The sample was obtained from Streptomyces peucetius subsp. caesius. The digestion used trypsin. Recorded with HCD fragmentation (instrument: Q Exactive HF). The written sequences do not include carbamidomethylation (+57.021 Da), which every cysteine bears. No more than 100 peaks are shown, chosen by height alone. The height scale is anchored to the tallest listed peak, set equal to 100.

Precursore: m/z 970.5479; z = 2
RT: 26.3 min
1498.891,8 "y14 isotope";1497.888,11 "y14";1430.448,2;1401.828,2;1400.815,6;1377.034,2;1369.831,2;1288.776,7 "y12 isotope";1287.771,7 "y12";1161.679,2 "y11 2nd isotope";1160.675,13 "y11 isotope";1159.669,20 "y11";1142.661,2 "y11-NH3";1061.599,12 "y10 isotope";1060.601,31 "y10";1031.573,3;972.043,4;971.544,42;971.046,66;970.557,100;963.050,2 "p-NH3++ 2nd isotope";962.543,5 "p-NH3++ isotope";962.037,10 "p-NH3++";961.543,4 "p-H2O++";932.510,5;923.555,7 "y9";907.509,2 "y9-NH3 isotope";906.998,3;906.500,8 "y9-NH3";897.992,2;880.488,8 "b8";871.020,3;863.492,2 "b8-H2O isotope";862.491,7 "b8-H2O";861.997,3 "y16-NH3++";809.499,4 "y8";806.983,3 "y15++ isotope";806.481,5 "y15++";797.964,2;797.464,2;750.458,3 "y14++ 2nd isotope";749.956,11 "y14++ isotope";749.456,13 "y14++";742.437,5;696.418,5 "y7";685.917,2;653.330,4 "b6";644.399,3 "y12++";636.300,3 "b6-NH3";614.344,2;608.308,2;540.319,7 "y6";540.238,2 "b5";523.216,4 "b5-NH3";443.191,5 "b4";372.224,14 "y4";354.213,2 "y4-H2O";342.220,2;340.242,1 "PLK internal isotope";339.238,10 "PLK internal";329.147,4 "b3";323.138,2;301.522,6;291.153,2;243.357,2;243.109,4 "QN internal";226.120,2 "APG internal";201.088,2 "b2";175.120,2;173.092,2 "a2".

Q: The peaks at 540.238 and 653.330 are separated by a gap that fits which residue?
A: Spacing 113.092 -> leucine or isoleucine (L/I), residue mass 113.084.

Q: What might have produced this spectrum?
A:
- AEQNPLKVHNLRPAPGAK - 99%

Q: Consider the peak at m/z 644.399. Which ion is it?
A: The peak at m/z 644.399 comes from y12++, that is, the last 12 residues (KVHNLRPAPGAK), charge 2+.

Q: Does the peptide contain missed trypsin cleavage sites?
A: Total missed: 1 (after K7).

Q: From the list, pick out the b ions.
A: b2, b3, b4, b5, b6 and b8.

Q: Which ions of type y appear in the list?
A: y4, y6, y7, y8, y9, y10, y11, y12, y14 and y15.